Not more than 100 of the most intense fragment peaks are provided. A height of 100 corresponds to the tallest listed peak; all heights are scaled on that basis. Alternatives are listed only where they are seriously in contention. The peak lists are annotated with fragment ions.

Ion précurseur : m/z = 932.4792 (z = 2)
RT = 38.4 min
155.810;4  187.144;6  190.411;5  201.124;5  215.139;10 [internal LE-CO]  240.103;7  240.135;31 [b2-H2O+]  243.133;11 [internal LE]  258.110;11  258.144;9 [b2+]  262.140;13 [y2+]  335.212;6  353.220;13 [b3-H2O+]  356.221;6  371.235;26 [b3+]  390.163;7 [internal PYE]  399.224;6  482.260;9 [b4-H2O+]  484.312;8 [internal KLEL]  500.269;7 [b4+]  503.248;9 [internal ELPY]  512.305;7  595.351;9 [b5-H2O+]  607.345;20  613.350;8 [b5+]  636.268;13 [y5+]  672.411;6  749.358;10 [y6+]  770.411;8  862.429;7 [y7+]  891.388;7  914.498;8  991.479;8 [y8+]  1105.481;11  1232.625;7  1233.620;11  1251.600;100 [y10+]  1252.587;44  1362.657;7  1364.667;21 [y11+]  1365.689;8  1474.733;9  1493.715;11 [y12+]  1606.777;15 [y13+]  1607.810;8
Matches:
- EKLELPYELLC(cam)DVDK | almost certain, 99%
PTMs: carbamidomethylation on C11 | Chemical formula: C83H134N18O28S | Error: +5.5 ppm | Neutral mass: 1862.944 Da | Residues whose order the peaks leave open: E1-K2, P6-Y7, C11-V13, D14-K15

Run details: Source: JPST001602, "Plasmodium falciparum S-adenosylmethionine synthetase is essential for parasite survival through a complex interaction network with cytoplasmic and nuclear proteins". Proteolysis was carried out with trypsin. Fragmentation by HCD.